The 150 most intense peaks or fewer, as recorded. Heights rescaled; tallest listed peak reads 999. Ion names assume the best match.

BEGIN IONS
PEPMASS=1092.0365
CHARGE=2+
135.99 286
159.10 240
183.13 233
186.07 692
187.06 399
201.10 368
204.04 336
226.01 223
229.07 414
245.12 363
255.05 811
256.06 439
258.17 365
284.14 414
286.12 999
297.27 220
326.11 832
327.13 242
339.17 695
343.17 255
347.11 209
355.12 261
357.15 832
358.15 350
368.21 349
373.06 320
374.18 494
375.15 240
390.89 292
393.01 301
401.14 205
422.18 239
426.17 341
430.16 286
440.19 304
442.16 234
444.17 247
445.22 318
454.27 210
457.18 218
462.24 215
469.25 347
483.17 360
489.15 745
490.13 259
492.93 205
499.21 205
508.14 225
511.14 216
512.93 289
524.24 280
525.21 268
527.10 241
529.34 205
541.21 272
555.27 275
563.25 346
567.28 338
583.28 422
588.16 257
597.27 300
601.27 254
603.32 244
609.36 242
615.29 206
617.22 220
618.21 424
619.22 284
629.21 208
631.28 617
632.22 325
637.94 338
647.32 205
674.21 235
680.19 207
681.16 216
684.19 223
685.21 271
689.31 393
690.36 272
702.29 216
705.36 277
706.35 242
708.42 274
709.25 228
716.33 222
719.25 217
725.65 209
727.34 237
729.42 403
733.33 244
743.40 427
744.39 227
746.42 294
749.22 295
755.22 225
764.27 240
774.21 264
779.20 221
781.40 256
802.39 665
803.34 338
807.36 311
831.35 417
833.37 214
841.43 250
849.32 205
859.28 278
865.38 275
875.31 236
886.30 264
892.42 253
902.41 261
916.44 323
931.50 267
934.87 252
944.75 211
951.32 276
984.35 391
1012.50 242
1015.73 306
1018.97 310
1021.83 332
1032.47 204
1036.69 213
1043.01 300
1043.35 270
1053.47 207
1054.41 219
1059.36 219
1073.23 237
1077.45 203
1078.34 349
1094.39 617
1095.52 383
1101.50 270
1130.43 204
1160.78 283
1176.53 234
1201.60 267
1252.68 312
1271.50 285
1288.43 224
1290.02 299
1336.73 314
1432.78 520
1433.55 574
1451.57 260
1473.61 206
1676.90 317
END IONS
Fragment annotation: 204.04 (y2); 489.15 (y5); 618.21 (y6); 689.31 (y7); 802.39 (y8); 931.50 (y9); 1094.39 (y10); 1432.78 (y13); 1676.90 (y15); 186.07 (b2); 1252.68 (b11); 601.27 (y6-NH3); 1077.45 (y10-NH3); 255.05 (b3-H2O); 326.11 (b4-H2O); 733.33 (b7-H2O); 831.35 (b8-NH3); 245.12 (a3); 135.99 (imm Y); 803.34 (y8 M+1); 1095.52 (y10 M+1)
Candidate sequences:
1) NASAYPFPIQYEIAEGLDGK (99%)
Modifications: none; Elemental formula: C100H147N23O32; Theoretical neutral mass: 2182.0582 Da; Matched intensity: 20%; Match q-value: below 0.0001; Protein match: Asp/Glu racemase (Tery_3123, Q10ZR9); Taxon: Trichodesmium erythraeum; Measured neutral mass: 2182.058 Da

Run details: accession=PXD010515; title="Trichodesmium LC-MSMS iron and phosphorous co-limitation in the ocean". Source organism: Trichodesmium erythraeum IMS101. Recorded for this sample: strain: IMS101. Protease: trypsin. Mass spectrometer used: Orbitrap Fusion. Fragment m/z values are accurate only to about 0.5.